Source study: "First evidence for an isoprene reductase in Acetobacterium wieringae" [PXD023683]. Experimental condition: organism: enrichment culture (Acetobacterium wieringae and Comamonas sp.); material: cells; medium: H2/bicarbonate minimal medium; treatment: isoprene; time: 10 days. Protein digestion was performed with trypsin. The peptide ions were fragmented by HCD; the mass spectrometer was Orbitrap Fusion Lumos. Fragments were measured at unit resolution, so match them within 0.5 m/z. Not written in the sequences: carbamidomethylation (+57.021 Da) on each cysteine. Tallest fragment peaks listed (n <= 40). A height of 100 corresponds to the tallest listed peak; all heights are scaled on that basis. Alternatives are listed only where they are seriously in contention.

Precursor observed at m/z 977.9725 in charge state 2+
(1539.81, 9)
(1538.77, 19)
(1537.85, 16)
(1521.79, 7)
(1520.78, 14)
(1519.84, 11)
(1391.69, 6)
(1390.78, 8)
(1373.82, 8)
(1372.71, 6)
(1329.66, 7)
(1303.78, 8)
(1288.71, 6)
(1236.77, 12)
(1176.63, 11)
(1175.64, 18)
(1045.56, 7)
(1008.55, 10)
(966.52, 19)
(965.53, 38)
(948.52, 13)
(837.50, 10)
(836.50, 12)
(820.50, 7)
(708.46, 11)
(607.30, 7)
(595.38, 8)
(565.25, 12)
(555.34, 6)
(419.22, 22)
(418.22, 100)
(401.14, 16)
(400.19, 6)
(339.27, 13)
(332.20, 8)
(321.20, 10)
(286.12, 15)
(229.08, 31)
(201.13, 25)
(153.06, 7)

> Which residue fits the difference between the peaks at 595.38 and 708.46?
The two peaks differ by 113.08; this matches leucine or isoleucine (L/I), residue mass 113.08.

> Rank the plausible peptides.
KGDFFLQEPIQSFPMGN - near certain, 99%

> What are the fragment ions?
m/z 321.20: y3
m/z 400.19: y4-H2O
m/z 401.14: y4-NH3
m/z 418.22: y4
m/z 419.22: y4 isotope
m/z 565.25: y5
m/z 595.38: b5
m/z 708.46: b6
m/z 836.50: b7
m/z 948.52: b8-NH3
m/z 965.53: b8
m/z 966.52: b8 isotope
m/z 1045.56: b9-NH3
m/z 1175.64: b10
m/z 1176.63: b10 isotope
m/z 1303.78: b11
m/z 1372.71: b12-H2O
m/z 1373.82: b12-NH3
m/z 1390.78: b12
m/z 1391.69: b12 isotope
m/z 1519.84: b13-H2O
m/z 1520.78: b13-NH3
m/z 1521.79: b13-NH3 isotope
m/z 1537.85: b13

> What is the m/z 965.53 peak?
The identity of the m/z 965.53 peak is b8: the first 8 residues (KGDFFLQE), charge 1+.

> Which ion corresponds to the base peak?
m/z 418.22 is assigned as y4, that is, the last 4 residues (PMGN), charge 1+.

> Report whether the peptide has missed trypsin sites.
1 altogether: after K1.

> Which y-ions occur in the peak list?
y3, y4 and y5.